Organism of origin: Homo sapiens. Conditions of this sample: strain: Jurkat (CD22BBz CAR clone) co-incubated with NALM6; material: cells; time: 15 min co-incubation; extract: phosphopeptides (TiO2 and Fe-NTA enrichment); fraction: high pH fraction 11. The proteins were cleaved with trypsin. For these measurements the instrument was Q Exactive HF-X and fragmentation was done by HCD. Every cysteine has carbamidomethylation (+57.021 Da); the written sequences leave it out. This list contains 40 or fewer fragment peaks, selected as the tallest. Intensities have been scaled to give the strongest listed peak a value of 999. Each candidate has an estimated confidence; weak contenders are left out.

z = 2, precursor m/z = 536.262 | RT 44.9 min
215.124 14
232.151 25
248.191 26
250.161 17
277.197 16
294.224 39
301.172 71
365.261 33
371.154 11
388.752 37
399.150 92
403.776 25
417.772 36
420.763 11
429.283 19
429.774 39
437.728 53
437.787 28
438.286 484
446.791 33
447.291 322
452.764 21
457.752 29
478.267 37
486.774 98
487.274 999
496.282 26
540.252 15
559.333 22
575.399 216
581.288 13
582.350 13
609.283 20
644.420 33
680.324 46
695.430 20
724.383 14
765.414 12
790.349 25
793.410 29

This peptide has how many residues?
8 residues in total.

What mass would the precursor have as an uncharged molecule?
With 1.00728 as the proton mass, (m/z − 1.00728) × 2 = 1070.509 Da.

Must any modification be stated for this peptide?
Yes. Reportable: phosphorylation on S1, a heavy SILAC label on R2, phosphorylation on S3 and a heavy SILAC label on R8.

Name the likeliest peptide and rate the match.
S[+79.9663]R[+6.0201]S[+79.9663]PLAIR[+6.0201] 0.99

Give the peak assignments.
m/z 294.224: y2
m/z 365.261: y3
m/z 575.399: y5
m/z 452.764: y7²⁺
m/z 277.197: y2-NH3
m/z 644.420: y6-H3PO4
m/z 724.383: y6-H2O
m/z 403.776: y7-H3PO4²⁺
m/z 232.151: b2-H3PO4
m/z 399.150: b3-H3PO4
m/z 609.283: b5-H3PO4
m/z 680.324: b6-H3PO4
m/z 793.410: b7-H3PO4
m/z 487.274: parent-H3PO4²⁺

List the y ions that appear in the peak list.
y2, y3, y5 and y7.